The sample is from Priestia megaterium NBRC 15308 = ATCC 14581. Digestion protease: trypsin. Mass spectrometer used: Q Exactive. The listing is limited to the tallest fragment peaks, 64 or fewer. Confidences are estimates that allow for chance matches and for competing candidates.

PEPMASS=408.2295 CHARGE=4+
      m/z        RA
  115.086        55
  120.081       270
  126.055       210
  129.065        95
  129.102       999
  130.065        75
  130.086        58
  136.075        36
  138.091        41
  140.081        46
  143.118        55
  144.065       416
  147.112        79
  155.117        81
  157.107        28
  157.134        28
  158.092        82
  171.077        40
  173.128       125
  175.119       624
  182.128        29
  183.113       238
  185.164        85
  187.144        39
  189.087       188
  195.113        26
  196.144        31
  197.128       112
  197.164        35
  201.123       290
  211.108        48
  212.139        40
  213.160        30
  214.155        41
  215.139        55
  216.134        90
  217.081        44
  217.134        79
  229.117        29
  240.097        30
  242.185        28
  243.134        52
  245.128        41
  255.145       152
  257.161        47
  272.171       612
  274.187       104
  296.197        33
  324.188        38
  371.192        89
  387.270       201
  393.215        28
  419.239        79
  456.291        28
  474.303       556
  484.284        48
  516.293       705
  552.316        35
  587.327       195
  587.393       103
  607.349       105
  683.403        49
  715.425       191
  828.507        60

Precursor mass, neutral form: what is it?
Neutral mass: 1628.889 Da; formula: (m/z − 1.00728) × 4.

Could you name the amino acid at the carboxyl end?
Arginine, written R.

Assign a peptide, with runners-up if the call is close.
DTSKLEQIKAPFPR (0.99)

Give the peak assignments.
120.081,imm. F
157.107,y1-H2O
158.092,y1-NH3
175.119,y1
189.087,a2
217.081,b2
255.145,y2-NH3
272.171,y2
371.192,int. LEQ
419.239,y3
516.293,y4
587.327,y5
715.425,y6
828.507,y7

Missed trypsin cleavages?
The chain stayed uncut after K4 and K9, which makes 2.

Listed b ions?
b2.

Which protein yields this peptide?
Asparagine--tRNA ligase (asnS, A0A0B6AUY3), residues 263 to 276.